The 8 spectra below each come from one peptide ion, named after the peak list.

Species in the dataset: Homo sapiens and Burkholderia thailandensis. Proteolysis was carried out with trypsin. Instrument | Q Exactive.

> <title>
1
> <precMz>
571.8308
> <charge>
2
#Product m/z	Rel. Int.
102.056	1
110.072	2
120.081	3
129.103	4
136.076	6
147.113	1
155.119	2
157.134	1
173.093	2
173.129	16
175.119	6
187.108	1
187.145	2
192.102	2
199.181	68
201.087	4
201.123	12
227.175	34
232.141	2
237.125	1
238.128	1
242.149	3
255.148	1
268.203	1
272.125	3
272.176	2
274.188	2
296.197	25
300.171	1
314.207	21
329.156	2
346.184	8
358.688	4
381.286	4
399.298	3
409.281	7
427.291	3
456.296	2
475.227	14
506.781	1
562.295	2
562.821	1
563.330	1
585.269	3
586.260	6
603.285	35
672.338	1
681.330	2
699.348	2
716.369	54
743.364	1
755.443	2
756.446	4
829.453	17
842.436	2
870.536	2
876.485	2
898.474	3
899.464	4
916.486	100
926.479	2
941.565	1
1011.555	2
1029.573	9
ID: ILSILQENGR [very high]
Annotation: 175.119 [y1], 232.141 [y2], 346.184 [y3], 475.227 [y4], 603.285 [y5], 716.369 [y6], 358.688 [y6++], 829.453 [y7], 916.486 [y8], 1029.573 [y9], 227.175 [b2], 314.207 [b3], 427.291 [b4], 329.156 [y3-NH3], 585.269 [y5-H2O], 586.260 [y5-NH3], 699.348 [y6-NH3], 898.474 [y8-H2O], 899.464 [y8-NH3], 1011.555 [y9-H2O], 296.197 [b3-H2O], 409.281 [b4-H2O], 199.181 [a2], 399.298 [a4], 562.821 [parent-H2O++], 173.129 [int LS-CO], 201.123 [int LS], 242.149 [int LQ], 102.056 [immonium E]

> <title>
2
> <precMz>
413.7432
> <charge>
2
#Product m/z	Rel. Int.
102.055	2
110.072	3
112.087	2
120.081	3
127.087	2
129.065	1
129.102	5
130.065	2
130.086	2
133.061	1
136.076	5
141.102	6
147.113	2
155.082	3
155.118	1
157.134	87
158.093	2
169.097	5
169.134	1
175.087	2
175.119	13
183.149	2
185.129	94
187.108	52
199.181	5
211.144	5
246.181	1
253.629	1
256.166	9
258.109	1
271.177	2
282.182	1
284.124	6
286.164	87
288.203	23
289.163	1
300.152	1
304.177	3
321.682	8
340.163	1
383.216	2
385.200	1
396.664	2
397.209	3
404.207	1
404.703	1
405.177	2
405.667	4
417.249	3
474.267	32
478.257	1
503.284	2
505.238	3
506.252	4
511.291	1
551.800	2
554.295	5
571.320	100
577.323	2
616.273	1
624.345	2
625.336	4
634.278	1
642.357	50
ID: ALAPGELR [very high]
Annotation: 175.119 [y1], 288.203 [y2], 417.249 [y3], 474.267 [y4], 571.320 [y5], 286.164 [y5++], 642.357 [y6], 321.682 [y6++], 185.129 [b2], 256.166 [b3], 158.093 [y1-NH3], 271.177 [y2-NH3], 554.295 [y5-NH3], 624.345 [y6-H2O], 625.336 [y6-NH3], 157.134 [a2], 127.087 [int PG-CO], 141.102 [int AP-CO], 155.082 [int PG], 169.097 [int AP], 282.182 [int LAP], 284.124 [int PGE], 397.209 [int PGEL], 102.055 [immonium E], 112.087 [immonium R-NH3]

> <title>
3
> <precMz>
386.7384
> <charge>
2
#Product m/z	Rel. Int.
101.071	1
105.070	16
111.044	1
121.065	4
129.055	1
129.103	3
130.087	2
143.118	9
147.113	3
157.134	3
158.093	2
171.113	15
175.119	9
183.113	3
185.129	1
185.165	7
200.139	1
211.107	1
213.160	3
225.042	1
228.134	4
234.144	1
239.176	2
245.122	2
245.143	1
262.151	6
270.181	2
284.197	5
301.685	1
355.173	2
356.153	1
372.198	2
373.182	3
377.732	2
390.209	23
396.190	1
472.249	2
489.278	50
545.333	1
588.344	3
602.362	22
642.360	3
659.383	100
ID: IGIVQSR [very high]
Annotation: 175.119 [y1], 262.151 [y2], 390.209 [y3], 489.278 [y4], 245.143 [y4++], 602.362 [y5], 301.685 [y5++], 659.383 [y6], 171.113 [b2], 284.197 [b3], 158.093 [y1-NH3], 245.122 [y2-NH3], 372.198 [y3-H2O], 373.182 [y3-NH3], 472.249 [y4-NH3], 642.360 [y6-NH3], 143.118 [a2], 377.732 [parent-H2O++], 185.165 [int IV-CO], 200.139 [int VQ-CO], 213.160 [int IV], 228.134 [int VQ], 270.181 [int GIV], 101.071 [immonium Q]

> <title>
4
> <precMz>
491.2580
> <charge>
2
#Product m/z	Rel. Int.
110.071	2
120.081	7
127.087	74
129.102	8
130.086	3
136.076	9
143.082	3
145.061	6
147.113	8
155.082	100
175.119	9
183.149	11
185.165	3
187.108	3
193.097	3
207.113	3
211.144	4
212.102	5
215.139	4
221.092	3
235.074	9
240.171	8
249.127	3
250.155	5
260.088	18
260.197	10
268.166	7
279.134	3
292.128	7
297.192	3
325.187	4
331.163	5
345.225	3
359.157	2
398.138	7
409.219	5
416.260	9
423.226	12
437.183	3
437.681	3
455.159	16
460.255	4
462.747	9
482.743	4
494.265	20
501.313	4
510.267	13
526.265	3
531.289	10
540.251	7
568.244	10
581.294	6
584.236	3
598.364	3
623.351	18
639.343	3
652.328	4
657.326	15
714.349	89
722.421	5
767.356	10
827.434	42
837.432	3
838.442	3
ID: SGDVLTFSR [high]
Annotation: 175.119 [y1], 409.219 [y3], 510.267 [y4], 623.351 [y5], 722.421 [y6], 145.061 [b2], 260.088 [b3], 359.157 [b4], 331.163 [a4], 482.743 [parent-NH3++], 120.081 [immonium F]

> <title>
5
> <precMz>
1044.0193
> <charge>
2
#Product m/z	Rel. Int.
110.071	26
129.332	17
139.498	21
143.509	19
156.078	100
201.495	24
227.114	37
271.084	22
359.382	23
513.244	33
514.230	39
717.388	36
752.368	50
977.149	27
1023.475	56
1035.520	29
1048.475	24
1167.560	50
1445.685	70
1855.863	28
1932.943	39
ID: AADAGGAKPAAASGAPAPAASGAAAH [high]
Annotation: 156.078 [y1], 227.114 [y2], 513.244 [y6], 752.368 [y9], 1445.685 [y18], 514.230 [b7], 1167.560 [b15], 1035.520 [parent-NH3++], 110.071 [immonium H]

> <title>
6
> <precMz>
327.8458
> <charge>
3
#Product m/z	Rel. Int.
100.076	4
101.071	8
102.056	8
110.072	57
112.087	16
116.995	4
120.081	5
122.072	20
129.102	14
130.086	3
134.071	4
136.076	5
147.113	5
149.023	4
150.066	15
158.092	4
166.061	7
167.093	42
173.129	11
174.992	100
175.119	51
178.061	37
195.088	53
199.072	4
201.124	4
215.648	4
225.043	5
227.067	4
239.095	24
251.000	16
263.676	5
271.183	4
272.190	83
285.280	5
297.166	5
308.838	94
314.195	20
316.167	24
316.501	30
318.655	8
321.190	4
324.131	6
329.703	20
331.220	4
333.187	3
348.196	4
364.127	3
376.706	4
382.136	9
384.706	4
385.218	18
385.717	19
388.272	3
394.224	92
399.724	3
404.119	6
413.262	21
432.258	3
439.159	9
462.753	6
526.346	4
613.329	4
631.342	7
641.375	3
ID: GHEDLVRR [very high]
Annotation: 175.119 [y1], 331.220 [y2], 215.648 [y3++], 272.190 [y4++], 329.703 [y5++], 394.224 [y6++], 462.753 [y7++], 308.838 [y7+++], 195.088 [b2], 324.131 [b3], 439.159 [b4], 158.092 [y1-NH3], 314.195 [y2-NH3], 413.262 [y3-NH3], 526.346 [y4-NH3], 263.676 [y4-NH3++], 641.375 [y5-NH3], 321.190 [y5-NH3++], 385.218 [y6-H2O++], 167.093 [a2], 364.127 [int HED-H2O], 382.136 [int HED], 102.056 [immonium E], 110.072 [immonium H], 112.087 [immonium R-NH3]

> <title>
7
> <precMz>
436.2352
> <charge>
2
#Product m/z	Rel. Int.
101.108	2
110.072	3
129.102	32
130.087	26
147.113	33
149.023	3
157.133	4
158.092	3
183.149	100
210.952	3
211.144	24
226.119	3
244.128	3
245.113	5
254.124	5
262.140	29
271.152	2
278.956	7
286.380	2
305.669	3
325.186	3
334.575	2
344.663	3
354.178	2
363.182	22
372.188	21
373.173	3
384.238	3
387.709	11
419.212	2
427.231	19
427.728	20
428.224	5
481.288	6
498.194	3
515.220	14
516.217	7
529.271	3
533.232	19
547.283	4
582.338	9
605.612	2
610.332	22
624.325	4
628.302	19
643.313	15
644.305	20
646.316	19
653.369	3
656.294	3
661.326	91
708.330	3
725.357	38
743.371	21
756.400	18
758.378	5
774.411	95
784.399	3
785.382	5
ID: PLNREDK [very high]
Annotation: 147.113 [y1], 262.140 [y2], 547.283 [y4], 661.326 [y5], 774.411 [y6], 387.709 [y6++], 211.144 [b2], 325.186 [b3], 481.288 [b4], 610.332 [b5], 305.669 [b5++], 725.357 [b6], 363.182 [b6++], 129.102 [y1-H2O], 130.087 [y1-NH3], 244.128 [y2-H2O], 245.113 [y2-NH3], 373.173 [y3-H2O], 529.271 [y4-H2O], 643.313 [y5-H2O], 644.305 [y5-NH3], 756.400 [y6-H2O], 708.330 [b6-NH3], 354.178 [b6-H2O++], 183.149 [a2], 582.338 [a5], 427.231 [parent-H2O++], 271.152 [int NR], 384.238 [int LNR], 515.220 [int NRED], 101.108 [immonium K]

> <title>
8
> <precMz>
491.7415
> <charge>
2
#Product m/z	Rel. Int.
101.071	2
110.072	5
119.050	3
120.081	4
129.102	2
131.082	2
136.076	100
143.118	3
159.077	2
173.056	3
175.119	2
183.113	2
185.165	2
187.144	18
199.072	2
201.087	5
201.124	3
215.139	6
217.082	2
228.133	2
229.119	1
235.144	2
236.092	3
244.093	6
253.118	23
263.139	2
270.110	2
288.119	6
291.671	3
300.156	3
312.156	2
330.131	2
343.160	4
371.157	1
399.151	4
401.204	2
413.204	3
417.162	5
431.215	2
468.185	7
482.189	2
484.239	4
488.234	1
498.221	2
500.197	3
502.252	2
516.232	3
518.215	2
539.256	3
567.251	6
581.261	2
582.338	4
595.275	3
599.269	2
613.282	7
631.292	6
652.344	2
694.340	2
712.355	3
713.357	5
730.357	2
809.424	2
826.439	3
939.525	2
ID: TLSEAEVYA [very high]
Annotation: 253.118 [y2], 215.139 [b2], 431.215 [b4], 502.252 [b5], 631.292 [b6], 730.357 [b7], 413.204 [b4-H2O], 484.239 [b5-H2O], 613.282 [b6-H2O], 712.355 [b7-H2O], 187.144 [a2], 183.113 [int LS-H2O], 199.072 [int SE-H2O], 201.087 [int EA], 201.124 [int LS], 217.082 [int SE], 229.119 [int EV], 235.144 [int VY-CO], 263.139 [int VY], 270.110 [int SEA-H2O], 288.119 [int SEA], 300.156 [int AEV], 330.131 [int EAE], 401.204 [int LSEA], 417.162 [int SEAE], 136.076 [immonium Y]